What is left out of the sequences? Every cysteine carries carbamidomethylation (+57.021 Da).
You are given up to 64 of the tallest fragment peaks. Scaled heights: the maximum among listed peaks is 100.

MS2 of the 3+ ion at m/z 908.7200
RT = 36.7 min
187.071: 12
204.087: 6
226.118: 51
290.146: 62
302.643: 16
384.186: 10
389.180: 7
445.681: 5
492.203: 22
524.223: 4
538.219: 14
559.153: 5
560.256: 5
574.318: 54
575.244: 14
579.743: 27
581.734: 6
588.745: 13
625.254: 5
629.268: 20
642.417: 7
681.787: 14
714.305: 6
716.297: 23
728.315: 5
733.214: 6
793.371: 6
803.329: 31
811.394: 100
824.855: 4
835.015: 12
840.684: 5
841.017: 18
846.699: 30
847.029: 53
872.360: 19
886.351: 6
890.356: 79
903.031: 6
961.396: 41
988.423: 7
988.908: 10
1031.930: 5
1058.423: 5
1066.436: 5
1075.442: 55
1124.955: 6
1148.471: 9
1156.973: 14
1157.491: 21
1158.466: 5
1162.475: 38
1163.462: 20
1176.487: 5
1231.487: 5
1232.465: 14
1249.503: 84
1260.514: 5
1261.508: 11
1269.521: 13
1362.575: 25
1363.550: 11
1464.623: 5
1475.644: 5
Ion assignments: y2 at 290.15 | y4 at 492.20 | y5 at 629.27 | y6 at 716.30 | y7 at 803.33 | y8 at 890.36 | y8^2+ at 445.68 | y9 at 961.40 | y10 at 1075.44 | y10^2+ at 538.22 | y11 at 1162.48 | y11^2+ at 581.73 | y12 at 1249.50 | y12^2+ at 625.25 | y19^2+ at 988.42 | y20^2+ at 1031.93 | y22^2+ at 1156.97 | y24^2+ at 1269.52 | y24^3+ at 846.70 | b2 at 187.07 | b5 at 575.24 | b8 at 886.35 | b12 at 1261.51 | b13 at 1362.58 | b13^2+ at 681.79 | b14 at 1475.64 | y8-H2O at 872.36 | y10-NH3 at 1058.42 | y12-H2O at 1231.49 | y12-NH3 at 1232.47 | y21-H2O^2+ at 1066.44 | y22-NH3^2+ at 1148.47 | y24-H2O^2+ at 1260.51 | parent-NH3^3+ at 903.03 | PQ internal at 226.12 | PQY internal at 389.18 | y24^3+ iso1 at 847.03
Best hit: GEPQYSSHSSSNTLSSNASSSHSDDR
Confidence: 0.99
Mods: none | Chemical formula: C106H162N36O49 | Error: +3.3 ppm | Matched intensity: 68% | From protein: Signal-induced proliferation-associated 1-like protein 3 (SIPA1L3, O60292) | Residues: 1261-1286 | Taxon: Homo sapiens | Order not fixed by the main ion series: G1-E2, P3-Q4, S9-N12, S23-D24, D25-R26

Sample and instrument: The sample analysed here came from Homo sapiens. Protease for the digest: trypsin. Fragment ions were generated by HCD.